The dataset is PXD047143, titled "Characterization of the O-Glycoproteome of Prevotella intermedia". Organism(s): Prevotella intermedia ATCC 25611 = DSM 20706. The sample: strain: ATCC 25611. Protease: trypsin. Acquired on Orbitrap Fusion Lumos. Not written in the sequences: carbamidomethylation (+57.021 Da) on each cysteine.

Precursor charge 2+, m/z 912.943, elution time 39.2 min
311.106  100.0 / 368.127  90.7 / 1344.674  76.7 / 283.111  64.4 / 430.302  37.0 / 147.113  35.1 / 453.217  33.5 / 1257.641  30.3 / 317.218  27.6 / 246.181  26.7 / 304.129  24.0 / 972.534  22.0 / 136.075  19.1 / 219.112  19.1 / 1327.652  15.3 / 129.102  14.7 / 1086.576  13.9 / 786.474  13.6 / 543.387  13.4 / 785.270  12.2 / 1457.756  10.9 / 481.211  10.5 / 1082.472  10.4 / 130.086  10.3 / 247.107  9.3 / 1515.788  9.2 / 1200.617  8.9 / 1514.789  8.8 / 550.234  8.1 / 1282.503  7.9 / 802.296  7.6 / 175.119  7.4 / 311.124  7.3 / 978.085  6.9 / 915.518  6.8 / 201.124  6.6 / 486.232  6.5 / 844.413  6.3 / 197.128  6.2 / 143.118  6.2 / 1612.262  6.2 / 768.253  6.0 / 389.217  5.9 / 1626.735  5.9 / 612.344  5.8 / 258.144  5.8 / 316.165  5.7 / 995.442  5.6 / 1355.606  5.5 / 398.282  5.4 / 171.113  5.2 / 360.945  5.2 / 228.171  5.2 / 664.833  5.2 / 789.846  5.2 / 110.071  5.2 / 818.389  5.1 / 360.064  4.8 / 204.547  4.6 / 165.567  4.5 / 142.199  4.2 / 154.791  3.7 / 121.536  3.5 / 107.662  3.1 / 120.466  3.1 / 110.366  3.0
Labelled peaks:
147.113,y1 +K
246.181,y2 +V
317.218,y3 +A
430.302,y4 +L
543.387,y5 +I
786.474,y7 +NE
915.518,y8 +E
972.534,y9 +G
1086.576,y10 +N
1200.617,y11 +N
1257.641,y12 +G
1344.674,y13 +S
1457.756,y14 +I
1514.789,y15 +G
311.106,b2 +M[Oxidation]Y
368.127,b3 +G
481.211,b4 +I
1282.503,b12
129.102,y1-H2O
130.086,y1-NH3
228.171,y2-H2O
1327.652,y13-NH3
247.107,b2-CH4SO
304.129,b3-CH4SO
550.234,b5-H2O
283.111,a2
453.217,a4
143.118,internal-GI-CO
171.113,internal-GI
201.124,internal-IS
258.144,internal-GIS
136.075,imm(Y)
1515.788,y15 iso1
Suggested sequence: M[Oxidation]YGISGNNGENEILAVK (99%)
Mods: oxidation on M1; Chemical formula: C77H125N21O28S; Theoretical neutral mass: 1823.8724 Da; Bonds covered: 14 of 16; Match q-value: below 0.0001; Observed mass: 1823.871 Da